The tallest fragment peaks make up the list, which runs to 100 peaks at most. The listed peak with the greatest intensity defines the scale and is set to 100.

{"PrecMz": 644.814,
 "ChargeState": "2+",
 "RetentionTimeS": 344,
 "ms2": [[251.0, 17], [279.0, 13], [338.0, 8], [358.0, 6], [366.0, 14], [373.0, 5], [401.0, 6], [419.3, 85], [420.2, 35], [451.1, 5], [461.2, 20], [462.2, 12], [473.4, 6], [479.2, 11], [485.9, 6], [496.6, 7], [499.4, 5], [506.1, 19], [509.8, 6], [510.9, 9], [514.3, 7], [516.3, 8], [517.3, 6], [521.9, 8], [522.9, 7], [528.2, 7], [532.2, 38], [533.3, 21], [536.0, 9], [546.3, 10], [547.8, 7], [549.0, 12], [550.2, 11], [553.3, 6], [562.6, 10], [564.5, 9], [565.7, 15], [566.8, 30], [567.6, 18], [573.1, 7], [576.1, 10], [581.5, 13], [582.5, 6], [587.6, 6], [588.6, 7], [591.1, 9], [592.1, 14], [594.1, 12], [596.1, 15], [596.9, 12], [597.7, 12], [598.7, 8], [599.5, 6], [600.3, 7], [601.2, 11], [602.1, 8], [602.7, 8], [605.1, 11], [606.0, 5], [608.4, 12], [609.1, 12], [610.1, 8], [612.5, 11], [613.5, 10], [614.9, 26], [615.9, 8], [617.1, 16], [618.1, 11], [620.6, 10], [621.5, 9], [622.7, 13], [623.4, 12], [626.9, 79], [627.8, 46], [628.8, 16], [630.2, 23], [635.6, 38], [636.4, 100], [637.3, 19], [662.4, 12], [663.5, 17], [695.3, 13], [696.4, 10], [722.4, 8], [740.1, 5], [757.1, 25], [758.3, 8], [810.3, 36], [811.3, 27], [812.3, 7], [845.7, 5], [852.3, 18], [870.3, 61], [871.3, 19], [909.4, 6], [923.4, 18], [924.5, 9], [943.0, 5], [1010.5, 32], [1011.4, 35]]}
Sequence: DYSLDYLPFR, 0.99
Chemical formula: C61H85N13O18
Backbone bonds with an ion: 6 of 9
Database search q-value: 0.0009
Measured neutral mass: 1287.613 Da
Marked peaks:
- a2, 251.0
- b2, 279.0
- a3, 338.0
- b3, 366.0
- y3, 419.3
- a4, 451.1
- b4, 479.2
- y4-H2O, 514.3
- y4, 532.2
- b5-H2O, 576.1
- b5, 594.1
- precursor-H2O++, 635.6
- y5, 695.3
- y6, 810.3
- b7-H2O, 852.3
- b7, 870.3
- b7 M+1, 871.3
- y7, 923.4
- y7 M+1, 924.5
- y8, 1010.5

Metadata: Experimental condition: run type: standard; material: synthetic tryptic peptide pool. Instrument: Orbitrap Fusion ETD; fragmentation: CID. Fragment m/z values are accurate only to about 0.5. These are synthetic peptides, not a digest.